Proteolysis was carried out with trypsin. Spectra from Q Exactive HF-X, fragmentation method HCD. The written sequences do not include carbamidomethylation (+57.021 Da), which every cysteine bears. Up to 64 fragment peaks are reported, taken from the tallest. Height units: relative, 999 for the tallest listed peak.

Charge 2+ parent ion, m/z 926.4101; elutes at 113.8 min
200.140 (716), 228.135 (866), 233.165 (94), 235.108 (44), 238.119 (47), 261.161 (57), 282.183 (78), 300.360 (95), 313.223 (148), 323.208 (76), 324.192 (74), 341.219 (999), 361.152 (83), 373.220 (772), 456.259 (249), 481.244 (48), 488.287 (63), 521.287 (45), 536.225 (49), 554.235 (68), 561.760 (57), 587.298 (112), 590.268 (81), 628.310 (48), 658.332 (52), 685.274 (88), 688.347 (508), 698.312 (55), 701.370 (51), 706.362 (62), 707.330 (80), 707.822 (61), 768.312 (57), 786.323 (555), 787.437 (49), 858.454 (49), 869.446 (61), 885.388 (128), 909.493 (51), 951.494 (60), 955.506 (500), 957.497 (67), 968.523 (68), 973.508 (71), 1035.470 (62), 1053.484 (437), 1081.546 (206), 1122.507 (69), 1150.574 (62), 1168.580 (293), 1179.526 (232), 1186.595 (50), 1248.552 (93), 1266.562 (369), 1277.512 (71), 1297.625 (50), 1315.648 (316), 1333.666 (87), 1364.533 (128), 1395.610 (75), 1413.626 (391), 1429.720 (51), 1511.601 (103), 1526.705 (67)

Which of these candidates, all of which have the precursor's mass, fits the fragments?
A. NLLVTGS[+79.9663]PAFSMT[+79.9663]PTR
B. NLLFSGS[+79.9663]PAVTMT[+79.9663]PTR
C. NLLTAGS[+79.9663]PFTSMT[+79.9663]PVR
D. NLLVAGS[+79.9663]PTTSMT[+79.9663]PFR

NLLFSGS[+79.9663]PAVTMT[+79.9663]PTR, candidate B. In terms of matched b and y ions, the counts are 6 for A, 12 for B, 3 for C and 3 for D.

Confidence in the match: 0.98
Explained peaks: y3 373.22, y4 554.24, y5 685.27, y6 786.32, y7 885.39, y9 1053.48, y11 1277.51, y12 1364.53, y13 1511.60, b2 228.14, b3 341.22, b4 488.29, y4-H3PO4 456.26, y4-H2O 536.23, y5-H3PO4 587.30, y6-H3PO4 688.35, y6-H2O 768.31, y8-H3PO4 858.45, y9-H3PO4 955.51, y9-H2O 1035.47, y10-H3PO4 1122.51, y10-H3PO4 2+ 561.76, y11-H3PO4 1179.53, y11-H3PO4 2+ 590.27, y12-H3PO4 1266.56, y13-H3PO4 1413.63, y14-H3PO4 1526.71, b3-H2O 323.21, b3-NH3 324.19, b9-H3PO4 869.45, b10-H3PO4 968.52, a2 200.14, a3 313.22, internal-LF-CO 233.17, internal-FS 235.11, internal-LF 261.16